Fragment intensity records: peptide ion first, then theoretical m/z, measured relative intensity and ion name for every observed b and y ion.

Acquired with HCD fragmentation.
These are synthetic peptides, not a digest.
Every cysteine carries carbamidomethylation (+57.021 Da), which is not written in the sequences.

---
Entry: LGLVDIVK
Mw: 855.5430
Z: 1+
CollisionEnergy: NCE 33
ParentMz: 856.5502
m_z: [147.113, 171.113, 246.181, 284.197, 359.265, 383.265, 474.292, 498.292, 573.361, 611.376, 686.445, 710.445, 743.466]
RelativeIntensity: [12, 7, 14, 41, 24, 18, 34, 100, 14, 28, 6, 9, 6]
label: ["y1", "b2", "y2", "b3", "y3", "b4", "y4", "b5", "y5", "b6", "y6", "b7", "y7"]

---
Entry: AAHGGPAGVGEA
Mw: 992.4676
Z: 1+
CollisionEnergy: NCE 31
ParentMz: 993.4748
m_z: [280.140, 337.162, 394.183, 432.209, 491.236, 562.273, 600.299, 619.295, 657.320, 714.342, 718.363, 775.385, 851.401, 904.427, 922.438]
RelativeIntensity: [34, 15, 47, 9, 8, 45, 49, 67, 34, 23, 100, 23, 67, 43, 18]
label: ["b3", "b4", "b5", "y5", "b6", "b7", "y7", "b8", "y8", "y9", "b9", "b10", "y10", "b11", "y11"]

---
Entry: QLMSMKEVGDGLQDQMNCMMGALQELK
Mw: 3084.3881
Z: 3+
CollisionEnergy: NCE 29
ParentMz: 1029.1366
m_z: [147.113, 242.150, 260.197, 373.190, 389.239, 460.222, 517.298, 588.773, 590.780, 591.263, 630.382, 645.315, 709.344, 713.321, 719.358, 758.441, 766.858, 830.887, 848.400, 889.481, 896.407, 898.894, 947.469, 953.429, 1004.490, 1020.522, 1033.444, 1119.517, 1176.539, 1180.552, 1289.623, 1294.595, 1417.681, 1425.636, 1532.708, 1553.694, 1668.721]
RelativeIntensity: [22, 47, 29, 19, 28, 7, 46, 2, 2, 6, 46, 3, 3, 3, 4, 100, 11, 5, 14, 68, 4, 2, 19, 2, 5, 42, 3, 7, 6, 36, 14, 49, 4, 20, 5, 4, 8]
label: ["y1", "b2", "y2", "b3", "y3", "b4", "y4", "b11^2+", "y10^2+", "b5", "y5", "b12^2+", "b13^2+", "y12^2+", "b6", "y7", "b14^2+", "b15^2+", "b7", "y8", "b16^2+", "y15^2+", "b8", "b17^2+", "b9", "y9", "b18^2+", "b10", "b11", "y10", "b12", "y11", "b13", "y12", "b14", "y13", "y14"]

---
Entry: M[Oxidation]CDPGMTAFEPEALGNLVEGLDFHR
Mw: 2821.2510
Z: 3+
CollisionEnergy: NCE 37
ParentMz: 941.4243
m_z: [175.119, 308.073, 312.178, 423.100, 459.246, 574.273, 577.174, 687.357, 708.215, 744.379, 809.263, 833.931, 873.421, 880.300, 972.490, 1027.368, 1085.574, 1156.411, 1199.617, 1256.638, 1369.722, 1440.759, 1453.543, 1569.802, 1666.855, 1942.966]
RelativeIntensity: [53, 63, 17, 64, 100, 25, 20, 11, 21, 82, 17, 7, 81, 31, 68, 12, 25, 25, 19, 69, 23, 13, 3, 4, 37, 4]
label: ["y1", "b2", "y2", "b3", "y3", "y4", "b5", "y5", "b6", "y6", "b7", "y15^2+", "y7", "b8", "y8", "b9", "y9", "b10", "y10", "y11", "y12", "y13", "b13", "y14", "y15", "y17"]

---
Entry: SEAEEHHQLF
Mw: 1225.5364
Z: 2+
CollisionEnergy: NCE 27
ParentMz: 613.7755
m_z: [166.086, 217.082, 279.170, 288.119, 407.229, 417.162, 470.220, 474.694, 505.738, 531.236, 544.288, 546.204, 570.259, 681.347, 683.263, 810.389, 820.322, 939.432, 948.381, 1010.469, 1061.465]
RelativeIntensity: [12, 46, 18, 15, 3, 7, 2, 100, 29, 95, 11, 2, 5, 13, 8, 12, 23, 13, 26, 38, 5]
label: ["y1", "b2", "y2", "b3", "y3", "b4", "y7^2+", "b8^2+", "y8^2+", "b9^2+", "y4", "b5", "y9^2+", "y5", "b6", "y6", "b7", "y7", "b8", "y8", "b9"]

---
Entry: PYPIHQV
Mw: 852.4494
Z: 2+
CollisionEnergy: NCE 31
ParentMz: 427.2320
m_z: [118.086, 246.145, 261.123, 297.174, 304.663, 358.176, 368.692, 383.204, 471.260, 496.288, 593.341, 608.319, 756.404]
RelativeIntensity: [4, 17, 35, 10, 4, 7, 2, 100, 5, 8, 78, 4, 14]
label: ["y1", "y2", "b2", "y5^2+", "b5^2+", "b3", "b6^2+", "y3", "b4", "y4", "y5", "b5", "y6"]

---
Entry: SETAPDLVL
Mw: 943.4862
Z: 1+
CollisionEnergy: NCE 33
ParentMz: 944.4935
m_z: [217.082, 231.170, 318.130, 344.254, 389.167, 556.334, 601.246, 627.371, 714.330, 813.399]
RelativeIntensity: [36, 4, 44, 8, 29, 100, 8, 9, 26, 10]
label: ["b2", "y2", "b3", "y3", "b4", "y5", "b6", "y6", "b7", "b8"]

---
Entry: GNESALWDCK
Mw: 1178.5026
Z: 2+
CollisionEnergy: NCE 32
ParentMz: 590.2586
m_z: [147.113, 172.072, 301.114, 307.143, 361.171, 388.146, 422.170, 459.183, 572.267, 608.250, 721.334, 758.347, 792.371, 879.403, 1008.445]
RelativeIntensity: [14, 58, 14, 100, 3, 3, 59, 2, 5, 84, 59, 2, 49, 60, 21]
label: ["y1", "b2", "b3", "y2", "y5^2+", "b4", "y3", "b5", "b6", "y4", "y5", "b7", "y6", "y7", "y8"]

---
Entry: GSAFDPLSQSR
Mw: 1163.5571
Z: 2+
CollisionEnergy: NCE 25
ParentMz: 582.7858
m_z: [145.061, 175.119, 216.098, 262.151, 344.193, 363.166, 390.210, 401.706, 475.241, 477.242, 478.193, 510.759, 590.326, 687.378, 688.330, 775.362, 802.405, 949.474, 1020.511]
RelativeIntensity: [3, 1, 14, 4, 23, 9, 4, 6, 7, 11, 21, 6, 4, 100, 2, 1, 43, 14, 2]
label: ["b2", "y1", "b3", "y2", "y6^2+", "b4", "y3", "y7^2+", "y8^2+", "y4", "b5", "y9^2+", "y5", "y6", "b7", "b8", "y7", "y8", "y9"]

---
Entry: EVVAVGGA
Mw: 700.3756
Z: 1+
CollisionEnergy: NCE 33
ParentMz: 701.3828
m_z: [147.076, 204.098, 229.118, 303.166, 328.187, 374.203, 399.224, 498.292]
RelativeIntensity: [6, 23, 61, 18, 83, 10, 100, 7]
label: ["y2", "y3", "b2", "y4", "b3", "y5", "b4", "b5"]

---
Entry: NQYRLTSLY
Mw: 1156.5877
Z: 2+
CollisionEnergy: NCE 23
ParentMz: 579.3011
m_z: [182.081, 243.109, 295.165, 382.197, 388.706, 406.172, 432.222, 483.245, 488.764, 522.280, 562.273, 596.329, 675.357, 752.430, 776.405, 863.437, 915.493, 976.521, 1043.552]
RelativeIntensity: [87, 37, 45, 18, 6, 6, 27, 8, 32, 5, 16, 3, 15, 14, 41, 85, 85, 100, 1]
label: ["y1", "b2", "y2", "y3", "b6^2+", "b3", "b7^2+", "y4", "b8^2+", "y8^2+", "b4", "y5", "b5", "y6", "b6", "b7", "y7", "b8", "y8"]

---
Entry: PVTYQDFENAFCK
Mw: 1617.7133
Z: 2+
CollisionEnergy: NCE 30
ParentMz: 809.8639
m_z: [147.113, 197.128, 298.176, 307.143, 454.212, 461.239, 525.249, 579.748, 589.298, 639.292, 661.280, 704.325, 768.334, 851.393, 915.403, 980.436, 1030.430, 1094.479, 1158.488, 1165.516, 1321.552, 1422.599, 1521.668]
RelativeIntensity: [11, 100, 78, 69, 36, 12, 26, 3, 11, 36, 3, 14, 24, 5, 39, 8, 55, 4, 41, 9, 41, 80, 9]
label: ["y1", "b2", "b3", "y2", "y3", "b4", "y4", "y9^2+", "b5", "y5", "y10^2+", "b6", "y6", "b7", "y7", "b8", "y8", "b9", "y9", "b10", "y10", "y11", "y12"]

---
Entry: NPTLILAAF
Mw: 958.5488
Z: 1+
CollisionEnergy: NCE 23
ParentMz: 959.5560
m_z: [212.103, 313.151, 421.245, 426.235, 534.329, 539.319, 647.413, 652.403, 723.440, 748.460, 794.477, 845.513]
RelativeIntensity: [2, 3, 1, 24, 5, 62, 2, 63, 97, 1, 100, 3]
label: ["b2", "b3", "y4", "b4", "y5", "b5", "y6", "b6", "b7", "y7", "b8", "y8"]

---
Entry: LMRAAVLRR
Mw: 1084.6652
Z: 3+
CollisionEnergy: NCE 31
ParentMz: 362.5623
m_z: [175.119, 201.120, 222.656, 245.132, 331.220, 343.227, 401.233, 421.278, 444.304, 456.284, 472.270, 486.798, 543.307, 642.376, 755.460]
RelativeIntensity: [100, 4, 4, 2, 7, 26, 7, 4, 7, 20, 7, 11, 26, 13, 4]
label: ["y1", "b3^2+", "y3^2+", "b2", "y2", "y6^2+", "b3", "y7^2+", "y3", "b8^2+", "b4", "y8^2+", "b5", "b6", "b7"]